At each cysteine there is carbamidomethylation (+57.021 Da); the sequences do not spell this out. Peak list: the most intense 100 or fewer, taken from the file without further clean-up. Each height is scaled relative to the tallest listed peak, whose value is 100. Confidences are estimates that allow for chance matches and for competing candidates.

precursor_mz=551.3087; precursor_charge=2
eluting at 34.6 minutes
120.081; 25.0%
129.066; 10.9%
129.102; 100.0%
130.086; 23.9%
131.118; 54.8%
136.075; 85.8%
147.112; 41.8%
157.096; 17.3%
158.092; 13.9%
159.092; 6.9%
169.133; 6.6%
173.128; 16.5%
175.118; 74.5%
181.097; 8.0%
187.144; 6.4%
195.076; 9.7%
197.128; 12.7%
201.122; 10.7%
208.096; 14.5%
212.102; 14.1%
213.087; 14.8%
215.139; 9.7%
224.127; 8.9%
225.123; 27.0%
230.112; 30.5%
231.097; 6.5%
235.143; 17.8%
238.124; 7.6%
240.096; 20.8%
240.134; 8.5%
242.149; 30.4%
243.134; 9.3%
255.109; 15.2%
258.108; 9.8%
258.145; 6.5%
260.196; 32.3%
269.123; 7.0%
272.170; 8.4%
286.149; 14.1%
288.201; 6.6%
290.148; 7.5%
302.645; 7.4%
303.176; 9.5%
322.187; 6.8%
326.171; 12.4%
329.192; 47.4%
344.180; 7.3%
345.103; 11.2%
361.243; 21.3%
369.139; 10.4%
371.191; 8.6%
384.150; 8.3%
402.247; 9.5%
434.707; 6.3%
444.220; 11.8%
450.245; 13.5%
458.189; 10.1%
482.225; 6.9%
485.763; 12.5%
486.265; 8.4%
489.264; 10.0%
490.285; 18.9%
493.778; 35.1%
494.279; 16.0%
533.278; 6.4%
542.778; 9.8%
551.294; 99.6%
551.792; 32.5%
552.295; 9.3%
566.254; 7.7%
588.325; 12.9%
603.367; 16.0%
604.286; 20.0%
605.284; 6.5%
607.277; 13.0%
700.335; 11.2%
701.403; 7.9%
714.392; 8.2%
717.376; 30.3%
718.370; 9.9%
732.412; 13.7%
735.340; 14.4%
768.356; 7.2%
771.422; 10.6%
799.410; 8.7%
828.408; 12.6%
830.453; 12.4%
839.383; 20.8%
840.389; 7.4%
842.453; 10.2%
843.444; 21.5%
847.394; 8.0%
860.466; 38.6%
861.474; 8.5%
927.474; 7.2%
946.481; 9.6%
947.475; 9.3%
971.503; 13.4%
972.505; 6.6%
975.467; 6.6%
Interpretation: LQQEIETLK
ID confidence: 99%
Runners-up: none in contention
Elemental formula: C48H84N12O17; Precursor error: -4.4 ppm; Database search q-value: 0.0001; Protein match: Coiled-coil domain-containing protein 93 (Ccdc93, Q7TQK5); Protein positions: 414-422; Species: Mus musculus; Residues the ladder does not order: L1-Q2
Annotation:
- 129.102: y1-18
- 130.086: y1-17
- 147.112: y1
- 225.123: b2-17
- 242.149: b2
- 260.196: y2
- 326.171: internal IET-18
- 344.180: internal IET
- 361.243: y3
- 371.191: internal QEI
- 482.225: b4-17
- 485.763: y8-18(2+)
- 486.265: y8-18(2+) iso1
- 490.285: y4
- 603.367: y5
- 732.412: y6
- 842.453: y7-18
- 843.444: y7-17
- 860.466: y7
- 861.474: y7 iso1
- 971.503: y8-17
- 972.505: y8-17 iso1
Likely co-fragmented peptide: GVTQIDNDLK (2+, m/z 551.79): b2 157.096, b3 258.145, y4 489.264, y6 717.376, y8 946.481

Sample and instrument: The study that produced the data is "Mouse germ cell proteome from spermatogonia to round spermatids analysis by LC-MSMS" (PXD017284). The material is from Mus musculus. The sample: material: male germ cells; fraction: fraction 1. Protein cleavage by trypsin. Setup: Q Exactive HF, HCD.